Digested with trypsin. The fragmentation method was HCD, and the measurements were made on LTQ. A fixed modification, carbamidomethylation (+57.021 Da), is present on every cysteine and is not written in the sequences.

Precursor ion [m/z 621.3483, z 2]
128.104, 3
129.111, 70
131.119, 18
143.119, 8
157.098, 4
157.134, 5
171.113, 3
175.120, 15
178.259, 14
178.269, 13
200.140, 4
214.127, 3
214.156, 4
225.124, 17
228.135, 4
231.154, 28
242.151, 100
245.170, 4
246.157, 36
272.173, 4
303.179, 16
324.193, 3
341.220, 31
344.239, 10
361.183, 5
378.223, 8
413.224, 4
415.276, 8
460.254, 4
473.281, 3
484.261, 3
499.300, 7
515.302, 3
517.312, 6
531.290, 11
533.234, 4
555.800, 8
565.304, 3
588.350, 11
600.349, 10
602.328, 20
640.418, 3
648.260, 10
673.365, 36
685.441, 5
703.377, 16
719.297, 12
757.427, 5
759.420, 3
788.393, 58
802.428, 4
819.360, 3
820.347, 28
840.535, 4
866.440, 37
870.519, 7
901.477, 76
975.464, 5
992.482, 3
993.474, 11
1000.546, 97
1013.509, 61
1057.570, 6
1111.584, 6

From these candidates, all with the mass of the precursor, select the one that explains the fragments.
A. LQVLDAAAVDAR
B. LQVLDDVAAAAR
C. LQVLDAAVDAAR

Answer: A

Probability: 0.99
Assignments:
175.120: y1
246.157: y2
361.183: y3
460.254: y4
531.290: y5
602.328: y6
673.365: y7
788.393: y8
901.477: y9
1000.546: y10
242.151: b2
341.220: b3
1111.584: y11-NH3
555.800: y11-H2O 2+
225.124: b2-NH3
324.193: b3-NH3
214.156: a2
143.119: int. AV-CO
171.113: int. AV
200.140: int. QV-CO
228.135: int. QV